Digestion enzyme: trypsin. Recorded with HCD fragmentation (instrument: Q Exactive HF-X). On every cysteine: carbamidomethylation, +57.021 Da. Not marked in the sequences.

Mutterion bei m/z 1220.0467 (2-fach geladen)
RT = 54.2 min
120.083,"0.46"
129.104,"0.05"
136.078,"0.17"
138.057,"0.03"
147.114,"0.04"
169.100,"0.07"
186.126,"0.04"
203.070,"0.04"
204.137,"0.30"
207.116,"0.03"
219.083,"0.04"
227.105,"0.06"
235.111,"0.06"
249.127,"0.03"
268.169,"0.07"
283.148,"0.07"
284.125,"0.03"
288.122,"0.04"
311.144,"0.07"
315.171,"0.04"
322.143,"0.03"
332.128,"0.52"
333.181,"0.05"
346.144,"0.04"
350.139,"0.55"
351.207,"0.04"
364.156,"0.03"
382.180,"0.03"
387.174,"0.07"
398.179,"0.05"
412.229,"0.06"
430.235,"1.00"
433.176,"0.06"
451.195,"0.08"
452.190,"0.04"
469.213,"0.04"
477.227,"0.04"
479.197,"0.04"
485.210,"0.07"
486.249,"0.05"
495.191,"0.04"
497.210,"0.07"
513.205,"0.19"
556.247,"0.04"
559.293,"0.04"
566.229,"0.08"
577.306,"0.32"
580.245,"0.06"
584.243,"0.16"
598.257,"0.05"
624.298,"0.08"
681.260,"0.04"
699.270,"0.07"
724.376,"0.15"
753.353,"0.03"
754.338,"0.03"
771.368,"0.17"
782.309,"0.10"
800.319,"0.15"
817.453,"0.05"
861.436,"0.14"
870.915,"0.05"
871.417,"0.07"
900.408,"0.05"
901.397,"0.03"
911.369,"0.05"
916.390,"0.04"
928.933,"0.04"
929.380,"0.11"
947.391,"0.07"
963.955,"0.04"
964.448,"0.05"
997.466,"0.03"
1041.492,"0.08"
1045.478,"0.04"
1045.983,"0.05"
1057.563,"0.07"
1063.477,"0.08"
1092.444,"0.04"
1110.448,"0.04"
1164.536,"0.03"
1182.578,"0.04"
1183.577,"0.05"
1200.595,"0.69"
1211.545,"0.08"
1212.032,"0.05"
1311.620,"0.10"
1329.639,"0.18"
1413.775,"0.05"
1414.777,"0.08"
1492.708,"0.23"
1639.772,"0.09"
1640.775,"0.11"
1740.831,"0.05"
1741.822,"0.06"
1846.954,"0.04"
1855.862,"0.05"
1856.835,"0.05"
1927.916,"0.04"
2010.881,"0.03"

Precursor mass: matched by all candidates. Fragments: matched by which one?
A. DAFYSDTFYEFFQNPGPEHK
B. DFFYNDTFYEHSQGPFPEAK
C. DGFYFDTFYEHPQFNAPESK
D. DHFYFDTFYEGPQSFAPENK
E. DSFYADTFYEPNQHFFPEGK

Answer: E

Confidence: 0.99
What each peak is:
147.114 → y1
204.137 → y2
333.181 → y3
430.235 → y4
577.306 → y5
724.376 → y6
861.436 → y7
1200.595 → y10
1329.639 → y11
1492.708 → y12
1639.772 → y13
1740.831 → y14
870.915 → y14 2+
1855.862 → y15
963.955 → y16 2+
1045.478 → y17 2+
203.070 → b2
350.139 → b3
513.205 → b4
584.243 → b5
699.270 → b6
800.319 → b7
947.391 → b8
1110.448 → b9
129.104 → y1-H2O
186.126 → y2-H2O
315.171 → y3-H2O
412.229 → y4-H2O
559.293 → y5-H2O
1182.578 → y10-H2O
1183.577 → y10-NH3
1311.620 → y11-H2O
332.128 → b3-H2O
495.191 → b4-H2O
566.229 → b5-H2O
681.260 → b6-H2O
782.309 → b7-H2O
929.380 → b8-H2O
1092.444 → b9-H2O
322.143 → a3
485.210 → a4
556.247 → a5
207.116 → int(SF-CO)
227.105 → int(EP)
235.111 → int(SF)
249.127 → int(TF)
283.148 → int(FY-CO)
284.125 → int(PEG)
288.122 → int(ADT)
311.144 → int(FY)
346.144 → int(DTF-H2O)
364.156 → int(DTF)
382.180 → int(FYA)
398.179 → int(SFY)
469.213 → int(SFYA)
477.227 → int(PNQH)
497.210 → int(FYAD)
624.298 → int(PNQHF)
771.368 → int(PNQHFF)
120.083 → immonium F
136.078 → immonium Y
871.417 → y14 2+ isotope
964.448 → y16 2+ isotope
1045.983 → y17 2+ isotope
1640.775 → y13 isotope
1741.822 → y14 isotope